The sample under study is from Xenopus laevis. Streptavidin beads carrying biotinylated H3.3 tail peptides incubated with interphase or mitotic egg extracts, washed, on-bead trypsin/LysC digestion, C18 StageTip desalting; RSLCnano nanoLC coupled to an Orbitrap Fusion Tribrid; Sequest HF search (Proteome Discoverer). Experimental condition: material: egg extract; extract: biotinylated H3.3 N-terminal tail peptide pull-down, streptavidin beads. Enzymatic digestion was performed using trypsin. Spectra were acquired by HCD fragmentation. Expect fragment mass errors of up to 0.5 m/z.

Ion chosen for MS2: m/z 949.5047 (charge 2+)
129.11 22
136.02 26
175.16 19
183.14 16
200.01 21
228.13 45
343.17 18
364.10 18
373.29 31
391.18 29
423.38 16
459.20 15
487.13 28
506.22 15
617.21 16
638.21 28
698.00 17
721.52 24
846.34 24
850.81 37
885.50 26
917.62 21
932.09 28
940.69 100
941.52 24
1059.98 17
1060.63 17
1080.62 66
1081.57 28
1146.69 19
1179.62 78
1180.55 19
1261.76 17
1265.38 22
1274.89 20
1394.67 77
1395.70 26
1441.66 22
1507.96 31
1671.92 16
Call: QVYISQVSTEKEFLAR
Estimated probability: 0.99
Also possible: none
PTMs: none; Precursor error: +0.2 ppm; Bonds covered: 8 of 15; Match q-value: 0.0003; Protein: Protein transport protein Sec31A (sec31b.L, A0A8J1L4K5); Location: 424-439; Organism: Xenopus laevis; Precursor neutral mass: 1896.995 Da
Labelled peaks: 136.02 [Imm-Y]; 175.16 [y1]; 200.01 [a2]; 228.13 [b2]; 373.29 [b3-18]; 391.18 [b3]; 487.13 [b4-17]; 506.22 [y4]; 698.00 [y12^2]; 885.50 [y15^2]; 940.69 [precursor-18^2]; 1080.62 [y9]; 1081.57 [y9 13C]; 1179.62 [y10]; 1180.55 [y10 13C]; 1394.67 [y12]; 1395.70 [y12 13C]; 1507.96 [y13]